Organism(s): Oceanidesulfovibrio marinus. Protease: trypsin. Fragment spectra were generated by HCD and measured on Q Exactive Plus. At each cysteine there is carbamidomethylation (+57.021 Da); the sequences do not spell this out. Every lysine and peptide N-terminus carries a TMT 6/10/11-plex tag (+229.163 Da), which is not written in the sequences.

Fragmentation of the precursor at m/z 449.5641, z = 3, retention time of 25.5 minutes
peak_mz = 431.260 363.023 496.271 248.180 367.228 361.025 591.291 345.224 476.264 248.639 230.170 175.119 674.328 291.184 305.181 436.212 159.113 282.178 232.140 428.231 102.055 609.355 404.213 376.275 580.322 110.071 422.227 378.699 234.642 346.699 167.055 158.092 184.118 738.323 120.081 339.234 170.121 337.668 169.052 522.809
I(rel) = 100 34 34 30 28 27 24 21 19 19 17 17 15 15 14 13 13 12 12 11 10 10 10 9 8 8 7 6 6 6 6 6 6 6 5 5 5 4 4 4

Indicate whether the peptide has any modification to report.
The answer is yes: oxidation on M4.

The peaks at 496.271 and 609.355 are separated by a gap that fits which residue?
The separation is 113.084, consistent with leucine or isoleucine (L/I) at residue mass 113.084.

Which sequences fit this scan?
HELM(ox)DMLGR
Probability: 99%

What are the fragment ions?
y1	175.119
y2	232.140
y3	345.224
y4	476.264
y5	591.291
y6	738.323
b1	367.228
b1++	184.118
b2	496.271
b2++	248.639
b3	609.355
b3++	305.181
b4++	378.699
b5++	436.212
y1-NH3	158.092
y6-CH4SO	674.328
a1	339.234
precursor-CH4SO+++	428.231
imm(E)	102.055
imm(H)	110.071
cleaved tag	230.170